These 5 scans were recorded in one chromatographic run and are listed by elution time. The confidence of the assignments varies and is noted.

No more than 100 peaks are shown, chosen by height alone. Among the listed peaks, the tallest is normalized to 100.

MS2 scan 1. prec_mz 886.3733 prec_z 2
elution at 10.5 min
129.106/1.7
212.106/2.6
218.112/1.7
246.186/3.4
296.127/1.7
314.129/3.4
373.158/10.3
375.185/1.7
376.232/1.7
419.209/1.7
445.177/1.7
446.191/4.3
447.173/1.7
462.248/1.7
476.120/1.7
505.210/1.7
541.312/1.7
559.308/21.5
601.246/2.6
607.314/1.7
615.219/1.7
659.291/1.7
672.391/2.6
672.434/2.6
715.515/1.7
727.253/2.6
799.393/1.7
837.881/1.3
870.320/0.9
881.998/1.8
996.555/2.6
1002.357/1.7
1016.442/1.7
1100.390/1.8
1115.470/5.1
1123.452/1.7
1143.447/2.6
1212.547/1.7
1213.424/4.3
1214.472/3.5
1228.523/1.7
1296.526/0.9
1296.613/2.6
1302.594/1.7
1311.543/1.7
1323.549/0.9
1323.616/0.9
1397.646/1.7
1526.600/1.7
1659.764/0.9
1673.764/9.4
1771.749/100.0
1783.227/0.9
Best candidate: APGGYNS(ph)DEEIPSEVK
Confidence: 0.55
Close rivals: APGGY(ph)NSDEEIPSEVK (0.35)
Fragment assignments for the first candidate: 462.248 [y4]; 559.308 [y5]; 672.391 [y6]; 727.253 [b7]; 1115.470 [b11-H3PO4]; 1213.424 [b11]; 1771.749 [precursor]

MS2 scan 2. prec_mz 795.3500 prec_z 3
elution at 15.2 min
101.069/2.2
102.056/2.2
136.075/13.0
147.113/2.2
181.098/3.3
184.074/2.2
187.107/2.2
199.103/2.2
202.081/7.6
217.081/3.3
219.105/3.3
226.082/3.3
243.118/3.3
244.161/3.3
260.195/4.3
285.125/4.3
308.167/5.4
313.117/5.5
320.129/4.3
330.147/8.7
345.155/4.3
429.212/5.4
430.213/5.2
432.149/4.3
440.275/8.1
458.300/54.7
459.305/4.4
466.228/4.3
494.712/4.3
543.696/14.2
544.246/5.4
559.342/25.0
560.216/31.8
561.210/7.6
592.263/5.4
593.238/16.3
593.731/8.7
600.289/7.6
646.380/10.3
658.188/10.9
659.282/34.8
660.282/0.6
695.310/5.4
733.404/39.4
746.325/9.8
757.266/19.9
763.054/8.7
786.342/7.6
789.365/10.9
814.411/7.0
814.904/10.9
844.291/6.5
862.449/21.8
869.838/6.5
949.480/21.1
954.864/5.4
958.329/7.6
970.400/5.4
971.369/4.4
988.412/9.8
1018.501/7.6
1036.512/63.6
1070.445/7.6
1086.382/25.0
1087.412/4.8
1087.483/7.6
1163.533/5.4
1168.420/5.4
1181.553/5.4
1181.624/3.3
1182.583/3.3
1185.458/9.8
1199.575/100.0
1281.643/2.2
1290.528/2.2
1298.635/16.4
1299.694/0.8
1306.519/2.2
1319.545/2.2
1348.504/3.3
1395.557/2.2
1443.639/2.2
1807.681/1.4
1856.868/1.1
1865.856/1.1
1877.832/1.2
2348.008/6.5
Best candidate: S(ph)QSM(ox)GAVSNQVYSSESSTPTLK
Confidence: 0.85
Close rivals: SQS(ph)M(ox)GAVSNQVYSSESSTPTLK (0.15)
Fragment assignments for the first candidate: 102.056 [immonium E]; 136.075 [immonium Y]; 147.113 [y1]; 187.107 [int. VS]; 202.081 [int. SN]; 217.081 [int. SE]; 260.195 [y2]; 432.149 [b4-H3PO4]; 458.300 [y4]; 459.305 [y4 iso1]; 559.342 [y5]; 560.216 [b6-H3PO4]; 600.289 [y11++]; 646.380 [y6]; 658.188 [b6]; 659.282 [b7-H3PO4]; 660.282 [b7-H3PO4 iso1]; 733.404 [y7]; 757.266 [b7]; 844.291 [b8]; 862.449 [y8]; 949.480 [y9]; 958.329 [b9]; 988.412 [b10-H3PO4]; 1018.501 [y10-H2O]; 1036.512 [y10]; 1086.382 [b10]; 1087.483 [b11-H3PO4]; 1168.420 [b11-NH3]; 1181.553 [y11-H2O]; 1185.458 [b11]; 1199.575 [y11]; 1298.635 [y12]; 1348.504 [b12]; 1807.681 [b17-H2O]

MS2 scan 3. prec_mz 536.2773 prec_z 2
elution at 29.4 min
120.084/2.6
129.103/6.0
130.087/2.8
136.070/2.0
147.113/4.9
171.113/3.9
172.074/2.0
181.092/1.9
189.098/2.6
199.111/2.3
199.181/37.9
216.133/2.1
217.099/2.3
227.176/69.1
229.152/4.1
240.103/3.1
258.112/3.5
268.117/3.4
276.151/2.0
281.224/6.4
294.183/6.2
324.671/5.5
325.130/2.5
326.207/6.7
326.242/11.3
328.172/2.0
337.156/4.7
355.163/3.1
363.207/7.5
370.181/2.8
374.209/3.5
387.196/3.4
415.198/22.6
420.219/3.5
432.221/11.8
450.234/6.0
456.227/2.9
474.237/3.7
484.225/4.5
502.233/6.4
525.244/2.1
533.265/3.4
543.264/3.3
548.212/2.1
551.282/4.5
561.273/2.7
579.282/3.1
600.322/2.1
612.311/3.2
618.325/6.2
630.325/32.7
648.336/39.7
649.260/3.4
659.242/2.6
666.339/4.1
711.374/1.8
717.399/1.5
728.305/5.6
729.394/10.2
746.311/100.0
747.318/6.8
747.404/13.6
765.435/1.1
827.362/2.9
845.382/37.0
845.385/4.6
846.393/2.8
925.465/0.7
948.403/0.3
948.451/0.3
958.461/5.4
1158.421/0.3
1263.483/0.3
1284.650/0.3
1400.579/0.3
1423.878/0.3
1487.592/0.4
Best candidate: ILVPTSS(ph)FK
Confidence: 0.75
Close rivals: ILVPTS(ph)SFK (0.25)
Fragment assignments for the first candidate: 129.103 [y1-H2O]; 130.087 [y1-NH3]; 147.113 [y1]; 199.181 [a2]; 227.176 [b2]; 294.183 [y2]; 324.671 [y6-H3PO4++]; 325.130 [y5++]; 326.242 [b3]; 363.207 [y3-H3PO4]; 374.209 [y7-H3PO4++]; 450.234 [y4-H3PO4]; 548.212 [y4]; 551.282 [y5-H3PO4]; 648.336 [y6-H3PO4]; 649.260 [y5]; 728.305 [y6-H2O]; 746.311 [y6]; 747.318 [y6 iso1]; 747.404 [y7-H3PO4]; 827.362 [y7-H2O]; 845.382 [y7]; 846.393 [y7 iso1]; 958.461 [y8]

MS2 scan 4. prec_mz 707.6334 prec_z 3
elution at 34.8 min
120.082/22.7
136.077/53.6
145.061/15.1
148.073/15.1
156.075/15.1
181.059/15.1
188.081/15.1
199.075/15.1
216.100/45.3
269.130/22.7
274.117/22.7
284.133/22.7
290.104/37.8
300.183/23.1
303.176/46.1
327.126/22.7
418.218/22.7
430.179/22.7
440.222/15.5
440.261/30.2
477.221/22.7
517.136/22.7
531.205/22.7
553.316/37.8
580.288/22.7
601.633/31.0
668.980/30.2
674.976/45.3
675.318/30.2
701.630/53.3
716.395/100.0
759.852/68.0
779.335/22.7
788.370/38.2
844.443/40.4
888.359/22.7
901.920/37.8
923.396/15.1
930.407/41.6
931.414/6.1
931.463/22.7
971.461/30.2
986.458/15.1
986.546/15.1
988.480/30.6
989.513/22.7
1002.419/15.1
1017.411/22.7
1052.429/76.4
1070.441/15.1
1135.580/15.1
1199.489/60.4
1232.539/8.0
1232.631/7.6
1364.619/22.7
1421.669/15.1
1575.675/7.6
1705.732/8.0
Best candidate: YGS(ph)GTGPGDNFGSQYLHQR
Confidence: 0.80
Close rivals: YGSGT(ph)GPGDNFGSQYLHQR (0.20)
Fragment assignments for the first candidate: 120.082 [immonium F]; 136.077 [immonium Y]; 145.061 [int. GS]; 303.176 [y2]; 327.126 [int. GPGD]; 553.316 [y4]; 674.976 [precursor-H3PO4+++]; 701.630 [precursor-H2O+++]; 716.395 [y5]; 759.852 [y13++]; 788.370 [y14++]; 844.443 [y6]; 888.359 [b10-H3PO4]; 901.920 [y17-H3PO4++]; 930.407 [y18-H3PO4++]; 931.463 [y7]; 971.461 [y8-NH3]; 988.480 [y8]; 1135.580 [y9]; 1364.619 [y11]; 1421.669 [y12]

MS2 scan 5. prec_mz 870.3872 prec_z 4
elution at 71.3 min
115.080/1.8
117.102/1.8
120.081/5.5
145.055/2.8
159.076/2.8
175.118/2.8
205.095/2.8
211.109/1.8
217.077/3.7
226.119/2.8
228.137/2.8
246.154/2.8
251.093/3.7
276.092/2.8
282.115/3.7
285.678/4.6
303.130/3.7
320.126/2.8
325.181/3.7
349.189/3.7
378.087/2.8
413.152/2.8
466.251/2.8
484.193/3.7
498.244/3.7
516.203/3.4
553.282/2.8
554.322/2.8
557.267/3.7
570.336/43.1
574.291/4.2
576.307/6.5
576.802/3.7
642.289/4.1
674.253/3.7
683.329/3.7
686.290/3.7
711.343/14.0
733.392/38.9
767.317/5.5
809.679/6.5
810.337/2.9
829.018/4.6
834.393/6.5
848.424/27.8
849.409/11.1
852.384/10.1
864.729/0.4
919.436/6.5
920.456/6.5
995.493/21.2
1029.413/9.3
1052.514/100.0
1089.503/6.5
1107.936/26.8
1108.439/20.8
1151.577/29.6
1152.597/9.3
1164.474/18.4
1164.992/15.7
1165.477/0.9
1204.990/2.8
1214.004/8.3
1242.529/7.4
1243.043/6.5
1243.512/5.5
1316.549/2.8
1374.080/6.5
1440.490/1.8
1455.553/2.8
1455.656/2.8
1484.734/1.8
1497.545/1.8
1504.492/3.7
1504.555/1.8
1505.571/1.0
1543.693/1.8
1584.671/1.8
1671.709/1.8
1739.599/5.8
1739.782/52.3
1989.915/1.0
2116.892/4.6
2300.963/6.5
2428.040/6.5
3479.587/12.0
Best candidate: SASSQIHPPDS(ph)PTHSEVDM(ox)DIVGFDYPQVAR
Confidence: 0.75
Close rivals: SASSQIHPPDSPTHS(ph)EVDM(ox)DIVGFDYPQVAR (0.10)
Fragment assignments for the first candidate: 120.081 [immonium F]; 159.076 [b2]; 175.118 [y1]; 205.095 [int. GF]; 226.119 [int. PQ]; 246.154 [y2]; 303.130 [int. SSQ]; 320.126 [int. GFD]; 498.244 [y8++]; 557.267 [b6-NH3]; 570.336 [y5]; 574.291 [b6]; 576.307 [y10++]; 711.343 [b7]; 733.392 [y6]; 809.679 [b22+++]; 848.424 [y7]; 995.493 [y8]; 1052.514 [y9]; 1089.503 [b11-H3PO4]; 1107.936 [b20++]; 1108.439 [b20++ iso1]; 1151.577 [y10]; 1164.474 [b21++]; 1204.990 [b22-H2O++]; 1214.004 [b22++]; 1242.529 [b23++]; 1739.782 [b17-H3PO4]; 2116.892 [b20-H3PO4]

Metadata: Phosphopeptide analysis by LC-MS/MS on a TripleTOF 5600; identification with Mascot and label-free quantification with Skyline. Protein digestion was performed with trypsin. Note that the instrument was TripleTOF 5600.